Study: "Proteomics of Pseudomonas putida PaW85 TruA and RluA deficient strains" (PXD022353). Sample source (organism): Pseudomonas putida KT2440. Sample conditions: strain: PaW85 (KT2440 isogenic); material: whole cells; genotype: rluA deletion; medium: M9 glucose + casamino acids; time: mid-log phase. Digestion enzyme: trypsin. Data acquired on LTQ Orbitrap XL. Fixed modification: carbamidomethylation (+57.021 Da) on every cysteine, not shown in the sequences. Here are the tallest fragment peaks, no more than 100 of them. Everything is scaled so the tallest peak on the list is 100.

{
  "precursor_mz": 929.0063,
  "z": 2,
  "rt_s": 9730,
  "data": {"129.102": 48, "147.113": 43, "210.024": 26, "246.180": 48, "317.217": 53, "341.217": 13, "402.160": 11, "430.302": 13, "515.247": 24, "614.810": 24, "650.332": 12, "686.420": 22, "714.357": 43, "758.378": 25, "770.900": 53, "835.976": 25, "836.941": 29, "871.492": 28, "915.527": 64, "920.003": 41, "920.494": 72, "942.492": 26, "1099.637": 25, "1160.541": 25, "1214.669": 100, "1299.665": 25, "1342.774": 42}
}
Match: DATGGLKDALTQGAQLAVK
Confidence: 75%
Other possibilities: DATGGLKDALTQGAQIAVK, probability 25%
Mass alone cannot separate the I and L versions.
Measured neutral mass: 1855.998 Da
Matched peaks, taking the likeliest candidate: 129.102 (y1-H2O+), 147.113 (y1+), 246.180 (y2+), 317.217 (y3+), 402.160 (b5+), 430.302 (y4+), 515.247 (b6+), 614.810 (b13++), 650.332 (b14++), 686.420 (y7+), 714.357 (b15++), 758.378 (b8+), 770.900 (b16++), 835.976 (y17++), 871.492 (y18++), 915.527 (y9+), 920.003 (precursor-H2O++), 920.494 (precursor-NH3++), 942.492 (b10+), 1099.637 (y11+), 1214.669 (y12+), 1299.665 (b14+), 1342.774 (y13+)